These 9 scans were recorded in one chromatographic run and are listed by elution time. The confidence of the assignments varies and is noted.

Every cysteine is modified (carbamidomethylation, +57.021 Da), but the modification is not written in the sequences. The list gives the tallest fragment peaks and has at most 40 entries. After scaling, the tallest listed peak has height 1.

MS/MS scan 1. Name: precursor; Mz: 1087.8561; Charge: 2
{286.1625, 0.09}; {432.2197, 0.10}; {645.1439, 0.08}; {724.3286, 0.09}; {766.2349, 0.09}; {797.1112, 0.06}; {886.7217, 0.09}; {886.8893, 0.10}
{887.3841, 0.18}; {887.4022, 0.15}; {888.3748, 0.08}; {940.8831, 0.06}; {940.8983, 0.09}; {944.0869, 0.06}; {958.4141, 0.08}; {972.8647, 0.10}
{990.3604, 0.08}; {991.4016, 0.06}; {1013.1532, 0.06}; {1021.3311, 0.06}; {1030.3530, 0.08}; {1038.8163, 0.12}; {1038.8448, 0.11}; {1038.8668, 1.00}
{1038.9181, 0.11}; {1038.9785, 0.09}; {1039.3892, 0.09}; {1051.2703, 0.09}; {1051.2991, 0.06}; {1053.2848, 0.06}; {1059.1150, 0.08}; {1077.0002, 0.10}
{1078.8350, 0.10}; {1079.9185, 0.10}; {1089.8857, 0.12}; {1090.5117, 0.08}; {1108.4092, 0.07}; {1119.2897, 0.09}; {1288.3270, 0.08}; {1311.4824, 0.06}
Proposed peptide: RES[Phospho]DES[Phospho]GES[Phospho]APDEGGEGAR [55%] / other [45%]
Peak labels: 432.2197 [y4]; 887.3841 [y9]; 958.4141 [y10 +A]; 1311.4824 [y13 +GES[Phospho]]; 766.2349 [b6-H3PO4]; 1038.8668 [precursor-H3PO4^2+]; 1078.8350 [precursor-H2O^2+]

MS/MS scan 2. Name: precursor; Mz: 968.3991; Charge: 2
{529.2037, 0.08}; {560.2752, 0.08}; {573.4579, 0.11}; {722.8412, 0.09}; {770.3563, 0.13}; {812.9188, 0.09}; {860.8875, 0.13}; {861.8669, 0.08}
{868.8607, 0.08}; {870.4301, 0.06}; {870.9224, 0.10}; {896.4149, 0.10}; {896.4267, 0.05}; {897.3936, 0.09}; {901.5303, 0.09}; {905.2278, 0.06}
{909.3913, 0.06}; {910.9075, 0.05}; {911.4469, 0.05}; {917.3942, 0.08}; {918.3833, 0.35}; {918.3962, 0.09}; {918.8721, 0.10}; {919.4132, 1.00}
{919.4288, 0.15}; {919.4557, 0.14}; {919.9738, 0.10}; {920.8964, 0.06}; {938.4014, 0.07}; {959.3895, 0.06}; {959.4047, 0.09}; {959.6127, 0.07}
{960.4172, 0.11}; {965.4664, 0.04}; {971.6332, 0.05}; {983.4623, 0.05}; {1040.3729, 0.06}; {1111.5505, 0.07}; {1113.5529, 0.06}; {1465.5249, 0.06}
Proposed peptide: LSS[Phospho]LRASTSKS[Phospho]ESS[Phospho]QK [15%] / LSS[Phospho]LRASTSKS[Phospho]ES[Phospho]SQK [15%] / LS[Phospho]SLRASTSKS[Phospho]ESS[Phospho]QK [10%] / LS[Phospho]SLRASTSKS[Phospho]ES[Phospho]SQK [10%] / other [50%]
The fragments leave the site open.
Peak labels under the best match: 529.2037 [y4]; 1040.3729 [y8]; 896.4267 [b8]; 983.4623 [b9 +S]; 1111.5505 [b10 +K]; 560.2752 [y5-H3PO4]; 919.4132 [precursor-H3PO4^2+]; 959.3895 [precursor-H2O^2+]

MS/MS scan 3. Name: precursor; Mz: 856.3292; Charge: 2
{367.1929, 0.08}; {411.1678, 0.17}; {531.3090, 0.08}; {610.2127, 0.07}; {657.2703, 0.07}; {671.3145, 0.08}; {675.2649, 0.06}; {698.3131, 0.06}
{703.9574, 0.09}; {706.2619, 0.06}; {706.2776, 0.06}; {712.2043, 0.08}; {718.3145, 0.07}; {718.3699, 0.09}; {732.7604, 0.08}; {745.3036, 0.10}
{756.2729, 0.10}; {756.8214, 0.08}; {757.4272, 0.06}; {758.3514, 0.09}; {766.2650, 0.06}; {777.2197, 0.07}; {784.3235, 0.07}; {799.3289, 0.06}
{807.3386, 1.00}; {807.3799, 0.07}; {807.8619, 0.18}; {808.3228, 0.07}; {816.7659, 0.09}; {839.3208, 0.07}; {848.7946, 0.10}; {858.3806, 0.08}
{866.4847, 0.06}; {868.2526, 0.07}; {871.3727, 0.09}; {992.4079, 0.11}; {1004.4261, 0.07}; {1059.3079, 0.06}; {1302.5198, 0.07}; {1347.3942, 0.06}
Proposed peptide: RSS[Phospho]PPS[Phospho]AGNS[Phospho]PSSLK [25%] / RS[Phospho]S[Phospho]PPSAGNS[Phospho]PSSLK [20%] / RS[Phospho]SPPS[Phospho]AGNS[Phospho]PSSLK [10%] / other [45%]
The fragments leave the site open.
Peak labels under the best match: 531.3090 [y5]; 698.3131 [y6 +S[Phospho]]; 745.3036 [b7-H3PO4]; 1347.3942 [b12-H2O]; 807.3386 [precursor-H3PO4^2+]

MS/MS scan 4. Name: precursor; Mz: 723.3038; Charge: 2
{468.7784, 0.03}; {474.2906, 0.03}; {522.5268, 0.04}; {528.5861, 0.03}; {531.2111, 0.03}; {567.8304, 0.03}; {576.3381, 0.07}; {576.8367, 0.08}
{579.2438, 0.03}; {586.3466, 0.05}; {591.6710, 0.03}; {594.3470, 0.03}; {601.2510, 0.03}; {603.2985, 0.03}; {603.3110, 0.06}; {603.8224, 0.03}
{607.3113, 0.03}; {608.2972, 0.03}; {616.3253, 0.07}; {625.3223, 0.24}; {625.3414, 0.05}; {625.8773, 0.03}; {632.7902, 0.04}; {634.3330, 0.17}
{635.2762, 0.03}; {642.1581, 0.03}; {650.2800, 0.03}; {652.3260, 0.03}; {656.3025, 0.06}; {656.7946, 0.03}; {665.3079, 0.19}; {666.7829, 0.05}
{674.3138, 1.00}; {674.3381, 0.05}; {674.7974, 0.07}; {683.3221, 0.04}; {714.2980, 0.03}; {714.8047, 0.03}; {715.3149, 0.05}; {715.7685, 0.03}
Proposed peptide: RLSS[Phospho]LRAS[Phospho]TS[Phospho]K [10%] / RLS[Phospho]S[Phospho]LRASTS[Phospho]K [10%] / RLS[Phospho]SLRAS[Phospho]TS[Phospho]K [10%] / RLS[Phospho]S[Phospho]LRAS[Phospho]TSK [5%] / other [65%]
The fragments leave the site open.
Peak labels under the best match: 601.2510 [b10-H3PO4^2+]; 674.3138 [precursor-H3PO4^2+]; 714.2980 [precursor-H2O^2+]; 714.8047 [precursor-H2O^2+ iso1]

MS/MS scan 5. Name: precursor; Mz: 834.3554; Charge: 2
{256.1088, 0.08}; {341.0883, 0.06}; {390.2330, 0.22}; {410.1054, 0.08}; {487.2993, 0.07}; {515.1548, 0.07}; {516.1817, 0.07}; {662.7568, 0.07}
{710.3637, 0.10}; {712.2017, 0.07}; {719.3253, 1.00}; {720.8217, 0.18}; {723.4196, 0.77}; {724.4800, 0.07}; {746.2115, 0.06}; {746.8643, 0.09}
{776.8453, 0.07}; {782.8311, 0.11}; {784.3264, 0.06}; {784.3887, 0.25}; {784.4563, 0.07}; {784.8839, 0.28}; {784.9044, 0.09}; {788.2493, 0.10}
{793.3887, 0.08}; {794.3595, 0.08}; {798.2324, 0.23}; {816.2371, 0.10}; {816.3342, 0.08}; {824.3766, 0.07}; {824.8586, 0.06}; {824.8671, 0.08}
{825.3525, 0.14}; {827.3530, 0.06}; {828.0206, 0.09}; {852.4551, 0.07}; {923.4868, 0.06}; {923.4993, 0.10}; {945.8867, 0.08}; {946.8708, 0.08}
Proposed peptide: DDPY[Phospho]SSAEPHVSGVK [80%] / DDPYS[Phospho]SAEPHVSGVK [5%] / other [15%]
The fragments leave the site open.
Peak labels under the best match: 390.2330 [y4]; 723.4196 [y7 +PHV]; 852.4551 [y8 +E]; 923.4993 [y9 +A]; 719.3253 [y13^2+]; 776.8453 [y14^2+ +D]; 816.2371 [b7]; 798.2324 [b7-H2O]; 788.2493 [a7]; 825.3525 [precursor-H2O^2+]; 341.0883 [int(PY[Phospho])]; 515.1548 [int(PY[Phospho]SS)]

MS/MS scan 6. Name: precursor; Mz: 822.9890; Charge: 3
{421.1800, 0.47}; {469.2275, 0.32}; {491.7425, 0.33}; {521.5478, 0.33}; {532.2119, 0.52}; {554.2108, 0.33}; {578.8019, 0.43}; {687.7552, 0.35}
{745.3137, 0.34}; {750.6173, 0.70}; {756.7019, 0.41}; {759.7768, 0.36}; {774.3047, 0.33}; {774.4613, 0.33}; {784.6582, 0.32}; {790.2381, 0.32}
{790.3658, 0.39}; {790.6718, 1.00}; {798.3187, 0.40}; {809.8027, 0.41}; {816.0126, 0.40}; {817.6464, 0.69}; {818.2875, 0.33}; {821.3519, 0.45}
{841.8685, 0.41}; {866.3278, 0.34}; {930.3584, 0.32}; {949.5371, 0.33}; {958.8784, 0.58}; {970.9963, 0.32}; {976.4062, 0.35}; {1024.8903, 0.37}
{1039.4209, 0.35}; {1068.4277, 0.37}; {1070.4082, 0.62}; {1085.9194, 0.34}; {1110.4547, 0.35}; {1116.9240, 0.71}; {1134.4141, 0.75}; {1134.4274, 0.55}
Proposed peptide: FSGEEGEIEDDES[Phospho]GTENREEK at M+1 [35%] / FSGEEGEIEDDESGT[Phospho]ENREEK at M+1 [15%] / FSGEEGEIEDDESGT[Phospho]EN[Deamidated]REEK [10%] / other [40%]
Peak labels under the best match: 930.3584 [y15^2+]; 958.8784 [y16^2+ +G]; 421.1800 [b4]; 532.2119 [b5-H2O]

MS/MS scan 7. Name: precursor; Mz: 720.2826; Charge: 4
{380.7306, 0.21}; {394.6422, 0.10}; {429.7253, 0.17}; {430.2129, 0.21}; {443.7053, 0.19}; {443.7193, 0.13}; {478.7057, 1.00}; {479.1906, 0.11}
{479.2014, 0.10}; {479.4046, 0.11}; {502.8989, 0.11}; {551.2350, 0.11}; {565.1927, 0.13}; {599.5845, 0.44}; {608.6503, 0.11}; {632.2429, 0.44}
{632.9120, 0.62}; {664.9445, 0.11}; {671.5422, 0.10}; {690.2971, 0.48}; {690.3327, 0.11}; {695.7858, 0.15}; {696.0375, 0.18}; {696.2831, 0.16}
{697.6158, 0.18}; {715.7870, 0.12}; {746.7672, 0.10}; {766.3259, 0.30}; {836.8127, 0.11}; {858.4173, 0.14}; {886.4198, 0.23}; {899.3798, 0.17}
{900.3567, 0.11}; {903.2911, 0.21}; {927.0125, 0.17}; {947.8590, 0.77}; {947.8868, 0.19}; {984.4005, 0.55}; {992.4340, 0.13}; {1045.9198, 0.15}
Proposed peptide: VTRS[Phospho]PS[Phospho]PVPQEEHS[Phospho]DPEMTEEEK [50%] / VT[Phospho]RSPS[Phospho]PVPQEEHS[Phospho]DPEMTEEEK [5%] / other [45%]
The fragments leave the site open.
Peak labels under the best match: 766.3259 [y6]; 992.4340 [y8 +PE]; 947.8590 [y15^2+]; 632.2429 [y15^3+]; 1045.9198 [y17^2+ +PV]; 697.6158 [y17^3+]; 927.0125 [y22^3+]; 394.6422 [b6^2+]; 984.4005 [b8 +PV]; 690.2971 [b6-H3PO4]; 886.4198 [b8-H3PO4]; 443.7193 [b8-H3PO4^2+]; 695.7858 [precursor-H3PO4^4+]; 696.0375 [precursor-H3PO4^4+ iso1]; 696.2831 [precursor-H3PO4^4+ iso2]

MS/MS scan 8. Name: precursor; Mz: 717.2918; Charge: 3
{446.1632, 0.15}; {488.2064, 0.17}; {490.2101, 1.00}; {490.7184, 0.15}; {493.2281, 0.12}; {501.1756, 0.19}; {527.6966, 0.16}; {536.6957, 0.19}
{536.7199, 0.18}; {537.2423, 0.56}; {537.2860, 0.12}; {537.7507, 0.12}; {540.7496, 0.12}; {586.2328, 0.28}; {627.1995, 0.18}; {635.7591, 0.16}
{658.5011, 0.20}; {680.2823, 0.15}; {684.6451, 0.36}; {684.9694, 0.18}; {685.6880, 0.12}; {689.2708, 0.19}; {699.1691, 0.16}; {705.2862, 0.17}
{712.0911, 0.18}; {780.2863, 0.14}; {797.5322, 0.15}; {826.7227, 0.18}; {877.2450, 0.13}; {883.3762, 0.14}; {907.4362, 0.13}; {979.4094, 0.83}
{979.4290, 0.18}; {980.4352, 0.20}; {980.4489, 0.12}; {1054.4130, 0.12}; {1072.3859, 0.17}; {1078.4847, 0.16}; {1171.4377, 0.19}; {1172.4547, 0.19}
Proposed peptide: unidentified

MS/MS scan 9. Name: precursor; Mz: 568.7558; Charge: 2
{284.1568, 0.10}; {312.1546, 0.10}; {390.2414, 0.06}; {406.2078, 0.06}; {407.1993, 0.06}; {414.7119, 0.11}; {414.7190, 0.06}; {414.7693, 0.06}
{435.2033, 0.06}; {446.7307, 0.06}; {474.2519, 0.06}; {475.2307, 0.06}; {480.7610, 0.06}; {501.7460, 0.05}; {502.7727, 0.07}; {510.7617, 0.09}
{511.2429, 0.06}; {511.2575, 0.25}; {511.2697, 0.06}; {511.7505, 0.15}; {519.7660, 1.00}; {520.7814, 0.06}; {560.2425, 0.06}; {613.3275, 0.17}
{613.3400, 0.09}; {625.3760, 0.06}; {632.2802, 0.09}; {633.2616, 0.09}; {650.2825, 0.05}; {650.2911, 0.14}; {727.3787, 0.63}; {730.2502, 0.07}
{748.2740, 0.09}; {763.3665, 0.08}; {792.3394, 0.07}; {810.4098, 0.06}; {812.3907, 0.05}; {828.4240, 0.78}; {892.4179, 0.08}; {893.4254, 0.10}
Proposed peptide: ENS[Phospho]LSHLEK [95%]
Formula: C44H74N13O20P; Precursor error: +5.3 ppm; Intensity explained: 33%; Cleavage: one end was not made by the enzyme; Order not fixed by the main ion series: E1-N2, S3-L4, S5-H6, L7-K9
Peak labels: 613.3275 [y5]; 893.4254 [y7 +S[Phospho]L]; 748.2740 [b6]; 650.2911 [b6-H3PO4]; 730.2502 [b6-H2O]; 763.3665 [b7-H3PO4]; 892.4179 [b8-H3PO4]; 519.7660 [precursor-H3PO4^2+]; 560.2425 [precursor-NH3^2+]

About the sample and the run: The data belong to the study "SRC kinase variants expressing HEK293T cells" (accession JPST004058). The sample derives from Homo sapiens. Experimental condition: strain: HEK293T; material: cell lysate; extract: TiO2 phosphopeptide enrichment. Proteolysis was carried out with trypsin.